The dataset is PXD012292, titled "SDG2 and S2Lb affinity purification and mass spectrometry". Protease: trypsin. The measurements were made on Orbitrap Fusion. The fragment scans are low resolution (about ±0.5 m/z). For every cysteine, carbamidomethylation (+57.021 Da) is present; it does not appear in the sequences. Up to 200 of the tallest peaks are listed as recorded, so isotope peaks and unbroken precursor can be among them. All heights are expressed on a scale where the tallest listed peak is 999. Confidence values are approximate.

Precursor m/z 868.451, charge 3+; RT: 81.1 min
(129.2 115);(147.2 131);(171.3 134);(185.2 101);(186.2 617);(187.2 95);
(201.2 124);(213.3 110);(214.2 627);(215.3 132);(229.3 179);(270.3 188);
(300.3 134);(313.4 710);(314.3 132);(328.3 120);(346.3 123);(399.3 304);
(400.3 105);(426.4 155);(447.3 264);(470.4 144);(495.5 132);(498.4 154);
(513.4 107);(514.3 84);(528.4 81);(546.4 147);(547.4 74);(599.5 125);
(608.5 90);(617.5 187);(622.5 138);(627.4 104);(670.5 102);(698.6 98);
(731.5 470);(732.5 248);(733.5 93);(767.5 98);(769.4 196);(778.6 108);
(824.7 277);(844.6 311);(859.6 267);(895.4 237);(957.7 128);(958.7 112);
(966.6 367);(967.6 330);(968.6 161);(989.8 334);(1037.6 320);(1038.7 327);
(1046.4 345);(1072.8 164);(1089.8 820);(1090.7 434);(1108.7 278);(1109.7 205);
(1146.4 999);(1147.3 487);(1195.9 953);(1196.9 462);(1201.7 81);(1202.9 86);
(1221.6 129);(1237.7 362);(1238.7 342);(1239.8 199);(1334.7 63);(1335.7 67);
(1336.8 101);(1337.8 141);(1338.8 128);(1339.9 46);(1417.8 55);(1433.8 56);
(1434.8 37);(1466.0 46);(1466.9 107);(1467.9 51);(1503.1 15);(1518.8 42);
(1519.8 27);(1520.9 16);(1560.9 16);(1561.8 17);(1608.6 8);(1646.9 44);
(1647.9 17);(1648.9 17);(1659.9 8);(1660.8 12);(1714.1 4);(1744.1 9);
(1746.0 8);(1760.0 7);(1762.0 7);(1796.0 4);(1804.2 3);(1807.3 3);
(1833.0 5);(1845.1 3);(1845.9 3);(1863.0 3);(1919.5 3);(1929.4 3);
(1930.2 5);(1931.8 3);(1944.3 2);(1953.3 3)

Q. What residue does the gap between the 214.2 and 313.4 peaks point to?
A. The gap amounts to 99.2; the matching residue is valine (V) at residue mass 99.1.

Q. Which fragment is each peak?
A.
  129.2 y(1)-H2O
  147.2 y(1)
  186.2 a(2)
  214.2 b(2)
  313.4 b(3)
  328.3 y(3)-H2O
  346.3 y(3)
  426.4 b(4)
  447.3 y(4)
  495.5 b(5)-H2O
  513.4 b(5)
  546.4 y(5)
  608.5 b(6)-H2O
  617.5 y(6)
  731.5 y(7)
  732.5 y(7) iso1
  844.6 y(8)
  957.7 y(9)
  989.8 y(18)^2+
  1046.4 y(19)^2+
  1072.8 y(10)
  1089.8 y(20)^2+
  1146.4 y(21)^2+
  1195.9 y(22)^2+
  1201.7 y(11)
  1417.8 y(13)
  1518.8 y(14)
  1519.8 y(14) iso1
  1760.0 b(16)
  1762.0 y(16)
  1863.0 y(17)

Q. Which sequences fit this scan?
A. NVVLSIDTDKTSEEDLLNAVTQAK
Confidence: very strong, 99%

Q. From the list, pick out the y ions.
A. y1, y3, y4, y5, y6, y7, y8, y9, y10, y11, y13, y14, y16, y17, y18, y19, y20, y21 and y22.